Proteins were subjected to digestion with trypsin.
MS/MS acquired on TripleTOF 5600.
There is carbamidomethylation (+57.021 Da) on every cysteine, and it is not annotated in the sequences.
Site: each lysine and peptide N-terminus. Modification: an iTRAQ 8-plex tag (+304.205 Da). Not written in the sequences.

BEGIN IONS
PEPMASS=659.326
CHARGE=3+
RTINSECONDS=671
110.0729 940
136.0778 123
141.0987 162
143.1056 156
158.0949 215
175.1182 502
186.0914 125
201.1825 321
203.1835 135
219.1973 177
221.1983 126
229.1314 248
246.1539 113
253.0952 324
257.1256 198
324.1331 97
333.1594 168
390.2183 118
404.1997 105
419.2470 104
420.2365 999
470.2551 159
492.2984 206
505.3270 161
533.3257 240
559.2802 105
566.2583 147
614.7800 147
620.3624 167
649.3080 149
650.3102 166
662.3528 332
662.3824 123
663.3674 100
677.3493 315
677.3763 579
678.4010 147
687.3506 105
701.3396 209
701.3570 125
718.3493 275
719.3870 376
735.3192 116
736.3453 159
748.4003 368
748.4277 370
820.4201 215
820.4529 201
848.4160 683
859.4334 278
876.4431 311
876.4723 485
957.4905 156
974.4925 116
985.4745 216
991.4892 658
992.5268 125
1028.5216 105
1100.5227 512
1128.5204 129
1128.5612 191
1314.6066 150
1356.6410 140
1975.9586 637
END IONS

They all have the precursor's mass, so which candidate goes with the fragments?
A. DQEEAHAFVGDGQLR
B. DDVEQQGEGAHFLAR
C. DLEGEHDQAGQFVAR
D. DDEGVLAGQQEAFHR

Pick C, DLEGEHDQAGQFVAR.

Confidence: 99%
What each peak is: 175.1182 y1 | 246.1539 y2 | 492.2984 y4 | 620.3624 y5 | 677.3763 y6 | 748.4003 y7 | 876.4723 y8 | 991.4892 y9 | 1128.5612 y10 | 1314.6066 y12 | 420.2365 b1 | 533.3257 b2 | 719.3870 b4 | 848.4160 b5 | 985.4745 b6 | 1100.5227 b7 | 614.7800 b8^2 | 650.3102 b9^2 | 1356.6410 b10 | 158.0949 y1-NH3 | 229.1314 y2-NH3 | 859.4334 y8-NH3 | 649.3080 y12-NH3^2 | 505.3270 a2 | 957.4905 a6 | 253.0952 int(HD) | 257.1256 int(QAG) | 110.0729 immonium H